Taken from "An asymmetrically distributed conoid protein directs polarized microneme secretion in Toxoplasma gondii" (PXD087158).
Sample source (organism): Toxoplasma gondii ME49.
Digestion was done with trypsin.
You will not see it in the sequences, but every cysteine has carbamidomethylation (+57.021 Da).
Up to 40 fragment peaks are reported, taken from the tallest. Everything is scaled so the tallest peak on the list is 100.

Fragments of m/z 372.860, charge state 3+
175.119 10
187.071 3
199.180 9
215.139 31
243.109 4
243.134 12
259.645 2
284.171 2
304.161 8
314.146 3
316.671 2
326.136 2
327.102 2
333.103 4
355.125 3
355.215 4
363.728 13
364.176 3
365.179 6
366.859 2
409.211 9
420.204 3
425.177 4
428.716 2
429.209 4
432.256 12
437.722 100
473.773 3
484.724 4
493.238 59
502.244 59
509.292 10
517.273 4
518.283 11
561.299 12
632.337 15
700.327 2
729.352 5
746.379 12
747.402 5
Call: LEGANAEKER
ID confidence: near certain
Modified residues: none; Calculated mass: 1115.5571 Da; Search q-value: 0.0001; From protein: peptidylprolyl isomerase (TGME49_283850, S8F548); Location: 165-174
Identified fragments:
175.119 10 y1+
187.071 3 internal EG
199.180 9 ?
215.139 31 a2+
243.109 4 internal GAN
243.134 12 b2+
259.645 2 ?
284.171 2 ?
304.161 8 y2+
314.146 3 internal GANA
316.671 2 y5++
326.136 2 ?
327.102 2 ?
333.103 4 ?
355.125 3 ?
355.215 4 ?
363.728 13 ?
364.176 3 ?
365.179 6 y6-NH3++
366.859 2 p-H2O+++
409.211 9 y7++
420.204 3 ?
425.177 4 ?
428.716 2 y8-H2O++
429.209 4 y8-NH3++
432.256 12 y3+
437.722 100 y8++
473.773 3 ?
484.724 4 ?
493.238 59 y9-H2O++
502.244 59 y9++
509.292 10 ?
517.273 4 ?
518.283 11 ?
561.299 12 y4+
632.337 15 y5+
700.327 2 ?
729.352 5 y6-NH3+
746.379 12 y6+
747.402 5 ?